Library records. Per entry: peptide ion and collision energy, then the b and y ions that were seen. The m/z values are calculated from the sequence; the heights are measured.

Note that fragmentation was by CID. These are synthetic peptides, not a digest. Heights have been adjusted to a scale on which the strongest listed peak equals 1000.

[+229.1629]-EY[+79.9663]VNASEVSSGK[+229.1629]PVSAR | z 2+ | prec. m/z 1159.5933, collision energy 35
333.188,30 y3 / 359.213,110 b1 / 529.309,820 y5 / 602.242,160 b2 / 608.864,30 y10^2 / 673.385,110 y11^2 / 701.311,180 b3 / 716.901,20 y12^2
809.442,30 y14^2 / 815.354,310 b4 / 858.976,80 y15^2 / 886.567,550 y6 / 895.442,160 b12^2 / 943.589,500 y7 / 973.423,50 b6 / 980.491,260 y16^2
993.503,70 b14^2 / 1030.621,440 y8 / 1037.019,20 b15^2 / 1072.537,240 b16^2 / 1102.466,1000 b7 / 1117.653,750 y9 / 1201.534,380 b8 / 1216.721,610 y10
1288.566,30 b9 / 1345.764,250 y11 / 1375.598,20 b10 / 1432.796,410 y12 / 1503.833,220 y13 / 1617.876,250 y14 / 1716.944,90 y15 / 1789.877,570 b12
1886.930,10 b13 / 1959.974,70 y16 / 1985.999,140 b14

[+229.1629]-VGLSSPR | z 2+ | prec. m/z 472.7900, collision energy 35
175.119,180 y1 / 272.172,150 y2 / 329.239,330 b1 / 359.204,80 y3 / 386.260,250 b2 / 446.236,200 y4 / 499.344,340 b3 / 559.320,80 y5
586.376,400 b4 / 616.341,930 y6 / 673.408,1000 b5 / 770.461,100 b6

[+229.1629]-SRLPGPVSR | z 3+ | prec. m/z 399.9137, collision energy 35
131.579,50 y2^2 / 175.119,200 y1 / 229.640,320 y4^2 / 237.155,1000 b2^2 / 258.150,10 y5^2 / 262.151,100 y2 / 293.697,130 b3^2 / 306.677,420 y6^2
317.202,70 b1 / 342.224,30 b4^2 / 361.219,120 y3 / 363.219,30 y7^2 / 370.734,350 b5^2 / 419.261,200 b6^2 / 441.269,60 y8^2 / 458.272,660 y4
468.795,790 b7^2 / 473.303,40 b2 / 512.311,740 b8^2 / 515.294,530 y5 / 586.387,10 b3 / 612.346,650 y6 / 725.430,100 y7 / 740.462,10 b5

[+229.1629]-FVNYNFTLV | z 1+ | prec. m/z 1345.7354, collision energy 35
377.239,10 b1 / 476.307,100 b2 / 590.350,210 b3 / 753.413,270 b4 / 867.456,520 b5 / 969.504,20 y8 / 1014.525,740 b6 / 1115.572,920 b7
1228.656,1000 b8

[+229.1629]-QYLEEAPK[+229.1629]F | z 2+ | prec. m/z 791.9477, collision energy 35
358.229,340 b1 / 521.292,360 b2 / 523.344,70 y2 / 620.397,1000 y3 / 634.376,350 b3 / 691.434,660 y4 / 709.408,450 b8^2 / 763.419,460 b4
820.477,330 y5 / 892.461,740 b5 / 949.519,360 y6 / 963.498,750 b6 / 1060.551,40 b7 / 1062.603,330 y7 / 1225.667,380 y8

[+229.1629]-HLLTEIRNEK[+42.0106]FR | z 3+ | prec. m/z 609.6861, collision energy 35
322.187,20 y2 / 367.229,50 b1 / 368.193,10 y5^2 / 412.247,20 b5^2 / 446.243,20 y6^2 / 480.313,70 b2 / 492.293,70 y3 / 502.785,1000 y7^2
546.840,40 b7^2 / 593.397,60 b3 / 603.861,60 b8^2 / 617.831,30 y9^2 / 621.336,20 y4 / 668.383,100 b9^2 / 674.373,50 y10^2 / 694.445,30 b4
730.915,130 y11^2 / 735.378,90 y5 / 753.435,120 b10^2 / 823.488,240 b5 / 826.970,90 b11^2 / 936.572,10 b6

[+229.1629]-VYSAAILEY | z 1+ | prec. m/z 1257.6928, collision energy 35
492.302,120 b2 / 579.334,190 b3 / 650.371,370 b4 / 721.408,960 b5 / 834.492,1000 b6 / 929.461,20 y8 / 947.576,780 b7 / 1076.619,900 b8